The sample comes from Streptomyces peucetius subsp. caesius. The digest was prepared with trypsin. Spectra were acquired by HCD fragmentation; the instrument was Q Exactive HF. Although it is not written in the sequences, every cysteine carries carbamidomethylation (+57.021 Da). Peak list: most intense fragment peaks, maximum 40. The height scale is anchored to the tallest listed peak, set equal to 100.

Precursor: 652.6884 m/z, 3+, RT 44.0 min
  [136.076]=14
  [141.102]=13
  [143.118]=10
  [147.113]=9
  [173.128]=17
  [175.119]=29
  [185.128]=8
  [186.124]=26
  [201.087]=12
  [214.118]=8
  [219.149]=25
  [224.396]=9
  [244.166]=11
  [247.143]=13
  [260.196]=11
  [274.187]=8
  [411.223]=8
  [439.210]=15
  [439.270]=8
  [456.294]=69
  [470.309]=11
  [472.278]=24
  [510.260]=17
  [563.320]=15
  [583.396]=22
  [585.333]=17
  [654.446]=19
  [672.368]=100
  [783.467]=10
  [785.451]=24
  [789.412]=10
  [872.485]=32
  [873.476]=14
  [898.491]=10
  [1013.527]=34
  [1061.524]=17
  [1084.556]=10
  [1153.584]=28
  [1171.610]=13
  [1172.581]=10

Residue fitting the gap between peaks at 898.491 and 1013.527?
Gap: 115.036 | Match: aspartate (D) | Residue mass: 115.027

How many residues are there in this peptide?
Length: 18 residues.

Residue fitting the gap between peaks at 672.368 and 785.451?
For a gap of 113.083, the match is leucine or isoleucine (L/I), with residue mass 113.084.

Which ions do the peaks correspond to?
175.119 = y1 +R, 456.294 = y4 +PLA, 585.333 = y5 +E, 672.368 = y6 +S, 785.451 = y7 +I, 872.485 = y8 +S, 470.309 = b4, 583.396 = b5 +L, 783.467 = b7 +AE, 898.491 = b8 +D, 1013.527 = b9 +D, 1084.556 = b10 +A, 1171.610 = b11 +S, 439.270 = y4-NH3, 1153.584 = b11-H2O, 185.128 = internal LA, 201.087 = internal AE, 411.223 = internal EPLA

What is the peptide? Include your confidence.
TRVLLAEDDASISEPLAR
How sure: confident

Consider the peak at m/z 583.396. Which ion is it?
The m/z 583.396 peak is b5, meaning the first 5 residues (TRVLL), charge 1+.

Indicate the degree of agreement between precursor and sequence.
Calculation gives m/z 652.6847, hence an error of +5.6 ppm.

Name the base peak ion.
Peak m/z 672.368 -> y6: the last 6 residues (SEPLAR), charge 1+.